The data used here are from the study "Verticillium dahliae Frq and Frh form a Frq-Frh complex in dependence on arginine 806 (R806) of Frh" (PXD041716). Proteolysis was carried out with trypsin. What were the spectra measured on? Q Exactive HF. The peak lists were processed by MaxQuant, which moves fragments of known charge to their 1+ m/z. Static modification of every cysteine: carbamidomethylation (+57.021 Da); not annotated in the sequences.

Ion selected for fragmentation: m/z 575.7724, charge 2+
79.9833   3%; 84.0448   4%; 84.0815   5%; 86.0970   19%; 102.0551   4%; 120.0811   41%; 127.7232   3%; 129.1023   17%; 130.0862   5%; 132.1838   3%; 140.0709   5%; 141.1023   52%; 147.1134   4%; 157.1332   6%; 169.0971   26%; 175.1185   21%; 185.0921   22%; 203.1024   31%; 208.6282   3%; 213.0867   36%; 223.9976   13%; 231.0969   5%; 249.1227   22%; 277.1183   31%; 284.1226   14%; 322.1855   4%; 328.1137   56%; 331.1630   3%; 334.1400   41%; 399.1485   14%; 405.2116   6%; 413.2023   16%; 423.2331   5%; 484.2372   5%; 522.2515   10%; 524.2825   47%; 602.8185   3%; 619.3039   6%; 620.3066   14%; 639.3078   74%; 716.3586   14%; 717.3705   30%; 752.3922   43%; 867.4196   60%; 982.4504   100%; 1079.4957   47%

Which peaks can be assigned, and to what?
175.1185 y1
322.1855 y2
423.2331 y3
524.2825 y4
639.3078 y5
752.3922 y6
867.4196 y7
982.4504 y8
1079.4957 y9
169.0971 b2
284.1226 b3
399.1485 b4
141.1023 a2
185.0921 PD-CO internal
203.1024 TT internal
213.0867 PD internal
249.1227 TF internal
328.1137 PDD internal
86.0970 immonium L/I
120.0811 immonium F

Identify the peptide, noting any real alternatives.
APDDIDTTFR (prob. 0.99)